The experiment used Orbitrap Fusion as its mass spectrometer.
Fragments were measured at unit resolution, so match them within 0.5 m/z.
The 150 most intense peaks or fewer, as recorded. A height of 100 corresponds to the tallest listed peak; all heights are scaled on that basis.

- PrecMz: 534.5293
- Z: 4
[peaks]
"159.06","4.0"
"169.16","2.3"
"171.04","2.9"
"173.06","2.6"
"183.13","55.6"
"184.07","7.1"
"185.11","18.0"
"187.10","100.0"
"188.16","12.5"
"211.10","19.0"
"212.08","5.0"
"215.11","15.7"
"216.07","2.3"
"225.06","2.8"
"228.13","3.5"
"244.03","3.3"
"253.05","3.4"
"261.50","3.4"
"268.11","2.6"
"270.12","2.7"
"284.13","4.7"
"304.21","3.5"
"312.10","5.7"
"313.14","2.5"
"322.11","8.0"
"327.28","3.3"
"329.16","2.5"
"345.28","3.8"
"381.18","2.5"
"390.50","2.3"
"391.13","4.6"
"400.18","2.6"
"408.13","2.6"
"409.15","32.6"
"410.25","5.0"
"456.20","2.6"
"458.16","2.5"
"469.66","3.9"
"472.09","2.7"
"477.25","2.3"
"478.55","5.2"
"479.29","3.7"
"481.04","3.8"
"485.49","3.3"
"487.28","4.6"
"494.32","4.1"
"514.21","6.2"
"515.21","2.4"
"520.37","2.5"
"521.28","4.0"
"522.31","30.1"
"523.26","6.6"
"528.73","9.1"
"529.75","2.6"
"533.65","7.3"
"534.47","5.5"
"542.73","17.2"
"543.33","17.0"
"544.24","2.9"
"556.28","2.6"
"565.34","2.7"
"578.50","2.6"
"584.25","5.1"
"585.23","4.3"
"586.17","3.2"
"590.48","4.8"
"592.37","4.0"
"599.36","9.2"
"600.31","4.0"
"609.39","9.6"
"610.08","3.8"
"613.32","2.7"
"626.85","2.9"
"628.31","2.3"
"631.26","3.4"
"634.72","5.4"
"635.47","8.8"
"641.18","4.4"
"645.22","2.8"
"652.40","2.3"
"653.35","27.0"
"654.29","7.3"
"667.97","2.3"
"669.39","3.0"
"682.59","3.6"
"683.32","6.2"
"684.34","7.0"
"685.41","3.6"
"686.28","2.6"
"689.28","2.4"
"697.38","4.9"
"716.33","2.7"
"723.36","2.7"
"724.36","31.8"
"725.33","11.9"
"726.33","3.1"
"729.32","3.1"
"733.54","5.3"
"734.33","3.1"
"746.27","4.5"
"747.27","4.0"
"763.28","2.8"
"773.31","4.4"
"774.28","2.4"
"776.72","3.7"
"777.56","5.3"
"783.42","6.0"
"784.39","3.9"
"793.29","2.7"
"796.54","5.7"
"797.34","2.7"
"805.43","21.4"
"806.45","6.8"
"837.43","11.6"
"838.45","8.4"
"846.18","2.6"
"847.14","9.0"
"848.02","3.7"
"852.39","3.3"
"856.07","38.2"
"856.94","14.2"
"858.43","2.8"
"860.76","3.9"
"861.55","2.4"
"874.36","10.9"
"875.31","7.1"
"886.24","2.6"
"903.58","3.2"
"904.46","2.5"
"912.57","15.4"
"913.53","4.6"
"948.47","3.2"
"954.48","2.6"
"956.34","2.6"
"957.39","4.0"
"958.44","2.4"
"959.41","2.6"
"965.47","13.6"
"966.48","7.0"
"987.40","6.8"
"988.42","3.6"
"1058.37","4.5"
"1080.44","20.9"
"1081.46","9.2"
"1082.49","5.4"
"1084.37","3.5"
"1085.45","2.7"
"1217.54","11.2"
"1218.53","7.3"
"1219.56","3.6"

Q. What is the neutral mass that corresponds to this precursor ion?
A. Subtract 1.00728 from the m/z and multiply the result by 4: 2134.088 Da.

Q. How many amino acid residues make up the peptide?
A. Residue count: 19.

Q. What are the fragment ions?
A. 185.11 y1 +R(+10.01) | 322.11 y2 +H | 409.15 y3 +S | 522.31 y4 +L | 653.35 y5 +M | 724.36 y6 +A | 837.43 y7 +I | 965.47 y8 +Q | 1080.44 y9 +D | 1217.54 y10 +H | 609.39 y10 2+ | 805.43 y14 2+ | 856.07 y15 2+ +T | 912.57 y16 2+ +L | 215.11 b2 +TL | 312.10 b3 +P | 528.73 b10 2+ | 187.10 a2 | 284.13 a3 | 410.25 y3 iso1 | 523.26 y4 iso1 | 654.29 y5 iso1 | 725.33 y6 iso1 | 966.48 y8 iso1 | 1081.46 y9 iso1 | 1218.53 y10 iso1

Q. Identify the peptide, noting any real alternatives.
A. TLPLTGSTFHDQIAMLSHR(+10.01) [almost certain, 99%]

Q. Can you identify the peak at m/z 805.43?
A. What appears at m/z 805.43 is y14 2+, namely the last 14 residues (GSTFHDQIAMLSHR), charge 2+.